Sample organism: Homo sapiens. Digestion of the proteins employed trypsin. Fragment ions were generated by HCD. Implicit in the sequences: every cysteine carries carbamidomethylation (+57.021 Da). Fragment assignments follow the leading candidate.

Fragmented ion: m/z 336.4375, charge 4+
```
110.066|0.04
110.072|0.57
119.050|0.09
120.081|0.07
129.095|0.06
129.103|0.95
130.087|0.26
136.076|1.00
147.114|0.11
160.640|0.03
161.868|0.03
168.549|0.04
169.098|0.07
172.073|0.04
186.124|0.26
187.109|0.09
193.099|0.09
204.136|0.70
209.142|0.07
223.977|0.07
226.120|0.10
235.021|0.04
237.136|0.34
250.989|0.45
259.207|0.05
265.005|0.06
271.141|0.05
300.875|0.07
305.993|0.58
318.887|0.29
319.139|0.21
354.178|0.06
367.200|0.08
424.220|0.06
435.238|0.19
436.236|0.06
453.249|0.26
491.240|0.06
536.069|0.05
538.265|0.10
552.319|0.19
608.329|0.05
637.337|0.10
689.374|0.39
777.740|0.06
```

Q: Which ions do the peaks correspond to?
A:
* 110.072 = immonium H
* 129.103 = y1-H2O
* 130.087 = y1-NH3
* 136.076 = immonium Y
* 147.114 = y1
* 172.073 = internal NG
* 186.124 = y2-H2O
* 187.109 = y2-NH3
* 204.136 = y2
* 209.142 = internal VH-CO
* 237.136 = internal VH
* 271.141 = internal VNG
* 354.178 = b3-NH3
* 367.200 = y3
* 424.220 = y4
* 453.249 = b4-NH3
* 538.265 = y5
* 552.319 = b5-NH3
* 637.337 = y6
* 689.374 = b6-NH3

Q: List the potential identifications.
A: QNKVVHVNGYGK
Confidence: high
Next best: n/a

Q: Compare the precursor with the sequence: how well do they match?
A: The calculated m/z is 336.4361, so the error is +4.1 ppm.

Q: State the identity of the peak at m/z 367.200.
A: Peak m/z 367.200 -> y3: the last 3 residues (YGK), charge 1+.

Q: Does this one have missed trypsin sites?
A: missed=1; after K3.